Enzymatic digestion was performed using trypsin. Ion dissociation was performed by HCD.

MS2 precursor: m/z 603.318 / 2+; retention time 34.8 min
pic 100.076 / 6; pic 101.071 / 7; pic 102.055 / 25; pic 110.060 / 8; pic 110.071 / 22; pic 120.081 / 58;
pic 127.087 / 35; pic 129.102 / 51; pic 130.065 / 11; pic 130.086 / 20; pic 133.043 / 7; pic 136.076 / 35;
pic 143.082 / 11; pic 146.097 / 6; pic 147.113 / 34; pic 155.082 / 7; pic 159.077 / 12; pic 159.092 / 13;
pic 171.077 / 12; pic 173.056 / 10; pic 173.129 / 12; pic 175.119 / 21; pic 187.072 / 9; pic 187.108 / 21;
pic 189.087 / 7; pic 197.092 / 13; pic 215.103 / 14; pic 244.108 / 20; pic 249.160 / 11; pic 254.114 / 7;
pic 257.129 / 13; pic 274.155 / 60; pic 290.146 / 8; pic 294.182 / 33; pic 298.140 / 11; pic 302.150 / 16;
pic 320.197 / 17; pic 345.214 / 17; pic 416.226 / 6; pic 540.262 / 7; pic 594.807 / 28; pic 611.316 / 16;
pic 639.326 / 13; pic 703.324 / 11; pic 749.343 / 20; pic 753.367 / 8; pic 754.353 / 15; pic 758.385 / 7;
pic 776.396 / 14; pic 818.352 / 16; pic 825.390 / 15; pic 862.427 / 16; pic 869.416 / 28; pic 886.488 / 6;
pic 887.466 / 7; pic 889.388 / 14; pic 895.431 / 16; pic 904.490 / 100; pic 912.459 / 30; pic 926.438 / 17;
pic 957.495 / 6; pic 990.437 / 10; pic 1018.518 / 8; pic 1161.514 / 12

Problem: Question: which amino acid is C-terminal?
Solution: Residue: lysine (K).

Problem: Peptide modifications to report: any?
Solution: Yes (an acetaldehyde adduct on the N-terminus).

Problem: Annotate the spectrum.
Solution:
147.11	y1+
294.18	y2+
904.49	y7+
155.08	b1+
302.15	b2+
912.46	b7+
129.10	y1-H2O+
130.09	y1-NH3+
887.47	y7-NH3+
895.43	b7-NH3+
127.09	a1+
274.16	a2+
594.81	precursor-NH3++
611.32	internal PIRED
758.39	internal PIREDF
101.07	imm Q
102.06	imm E
120.08	imm F

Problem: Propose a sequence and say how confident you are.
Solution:
1. (+26)-QFPIREDFK (90%)

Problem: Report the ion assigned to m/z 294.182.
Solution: At m/z 294.182: y2+, corresponding to the last 2 residues (FK), charge 1+.

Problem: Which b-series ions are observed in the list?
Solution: b1, b2 and b7.

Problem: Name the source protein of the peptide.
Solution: Heparin cofactor 2 (Serpind1, P49182), residues 208 to 216.

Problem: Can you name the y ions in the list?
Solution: y1, y2 and y7.